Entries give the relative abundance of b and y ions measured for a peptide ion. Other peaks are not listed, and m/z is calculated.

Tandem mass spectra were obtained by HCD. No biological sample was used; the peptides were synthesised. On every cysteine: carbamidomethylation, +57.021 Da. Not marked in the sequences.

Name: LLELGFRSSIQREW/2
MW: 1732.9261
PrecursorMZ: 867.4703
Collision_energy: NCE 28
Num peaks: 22
205.097 9 y1
227.175 31 b2
334.140 3 y2
356.218 30 b3
469.302 5 b4
490.241 9 y3
531.278 2 y8(2+)
618.299 6 y4
633.323 6 y10(2+)
673.392 3 b6
689.865 100 y11(2+)
700.904 52 b12(2+)
731.383 4 y5
754.386 6 y12(2+)
765.425 68 b13(2+)
810.928 5 y13(2+)
818.416 9 y6
829.493 11 b7
905.448 21 y7
916.525 3 b8
1116.641 9 b10
1244.700 9 b11

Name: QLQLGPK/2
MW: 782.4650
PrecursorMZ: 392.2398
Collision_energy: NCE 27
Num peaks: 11
147.113 7 y1
242.150 10 b2
244.166 23 y2
271.668 3 y5(2+)
301.187 100 y3
328.211 2 y6(2+)
370.208 1 b3
414.271 47 y4
542.330 40 y5
637.367 3 b6
655.414 13 y6

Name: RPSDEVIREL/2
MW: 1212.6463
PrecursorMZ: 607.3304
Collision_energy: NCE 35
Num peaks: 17
132.102 12 y1
254.161 9 b2
341.193 6 b3
417.246 13 y3
456.220 81 b4
477.262 59 b8(2+)
529.280 24 y9(2+)
530.330 8 y4
541.783 44 b9(2+)
585.263 64 b5
629.398 28 y5
684.331 91 b6
758.441 88 y6
797.415 52 b7
873.468 19 y7
960.500 41 y8
1057.552 100 y9

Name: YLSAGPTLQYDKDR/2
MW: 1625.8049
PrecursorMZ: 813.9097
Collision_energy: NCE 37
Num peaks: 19
175.119 73 y1
277.155 57 b2
290.146 12 y2
364.187 20 b3
418.241 88 y3
469.241 10 y7(2+)
533.268 32 y4
568.291 39 y9(2+)
596.801 36 y10(2+)
632.320 6 y11(2+)
675.836 9 y12(2+)
696.331 61 y5
824.390 75 y6
937.474 44 y7
1038.521 36 y8
1135.574 82 y9
1192.596 99 y10
1263.633 37 y11
1350.665 100 y12

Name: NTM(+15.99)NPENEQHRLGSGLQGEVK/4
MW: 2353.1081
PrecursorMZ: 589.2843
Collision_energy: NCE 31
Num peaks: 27
147.113 50 y1
216.098 20 b2
246.181 43 y2
432.245 23 y4
437.735 3 y9(2+)
477.176 6 b4
513.274 4 y14(3+)
551.289 14 y15(3+)
560.304 29 y5
572.328 8 y11(2+)
594.303 6 y16(3+)
626.654 100 y17(3+)
640.857 38 y12(2+)
641.631 4 b17(3+)
664.668 36 y18(3+)
704.886 25 y13(2+)
713.680 18 y19(3+)
747.362 11 y20(3+)
769.408 21 y14(2+)
826.429 61 y15(2+)
841.371 5 b15(2+)
874.463 13 y9
890.950 18 y16(2+)
897.913 3 b16(2+)
939.477 57 y17(2+)
987.547 4 y10
996.498 8 y18(2+)